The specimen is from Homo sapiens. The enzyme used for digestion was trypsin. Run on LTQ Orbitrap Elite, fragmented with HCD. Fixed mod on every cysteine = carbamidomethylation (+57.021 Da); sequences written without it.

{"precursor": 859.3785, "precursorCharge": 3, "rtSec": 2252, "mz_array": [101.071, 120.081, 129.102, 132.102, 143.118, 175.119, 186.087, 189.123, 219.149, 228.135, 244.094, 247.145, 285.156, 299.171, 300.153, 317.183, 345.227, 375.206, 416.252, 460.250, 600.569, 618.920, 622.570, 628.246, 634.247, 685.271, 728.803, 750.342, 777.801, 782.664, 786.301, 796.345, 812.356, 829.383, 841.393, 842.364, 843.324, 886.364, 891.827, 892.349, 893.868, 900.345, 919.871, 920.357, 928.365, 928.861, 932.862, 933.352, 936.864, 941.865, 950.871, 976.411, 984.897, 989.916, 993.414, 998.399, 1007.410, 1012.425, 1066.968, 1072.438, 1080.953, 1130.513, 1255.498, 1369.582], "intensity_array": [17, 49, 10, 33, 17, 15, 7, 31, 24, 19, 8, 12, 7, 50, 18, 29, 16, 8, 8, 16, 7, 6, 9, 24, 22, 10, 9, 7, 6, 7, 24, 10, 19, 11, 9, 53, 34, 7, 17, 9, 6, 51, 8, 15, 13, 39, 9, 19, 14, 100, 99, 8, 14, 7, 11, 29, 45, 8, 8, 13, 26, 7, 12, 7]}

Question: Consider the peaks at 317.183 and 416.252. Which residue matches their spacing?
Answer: The step is 99.069; valine (V) has residue mass 99.068 and matches it.

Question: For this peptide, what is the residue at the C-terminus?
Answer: L/I (leucine or isoleucine).

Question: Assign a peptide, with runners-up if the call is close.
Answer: DQGSRHDSEQDNSDNNTIFVQGL 0.99

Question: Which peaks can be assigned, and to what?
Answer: {"Q immonium": 101.071, "F immonium": 120.081, "y1": 132.102, "int. QG": 186.087, "y2": 189.123, "int. FV-28": 219.149, "int. VQ": 228.135, "b2": 244.094, "int. FV": 247.145, "int. VQG": 285.156, "y3-18": 299.171, "y3-17": 300.153, "y3": 317.183, "int. FVQ": 375.206, "y4": 416.252, "b11^2": 628.246, "b12^2": 685.271, "b14^2": 786.301, "b7": 796.345, "b15^2": 843.324, "b16-17^2": 891.827, "b16^2": 900.345, "b17-18^2": 941.865, "b17^2": 950.871, "b18-18^2": 998.399, "b18^2": 1007.410, "b19-17^2": 1072.438, "b19^2": 1080.953, "b11": 1255.498}

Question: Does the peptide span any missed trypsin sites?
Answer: 1, namely after R5.

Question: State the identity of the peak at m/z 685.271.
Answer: The ion b12^2 accounts for m/z 685.271: the first 12 residues (DQGSRHDSEQDN), charge 2+.

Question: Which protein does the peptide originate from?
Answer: RNA-binding protein FUS (FUS, P35637), residues 270 to 292.

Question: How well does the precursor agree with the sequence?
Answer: The calculated m/z is 859.3796, so the error is -1.3 ppm.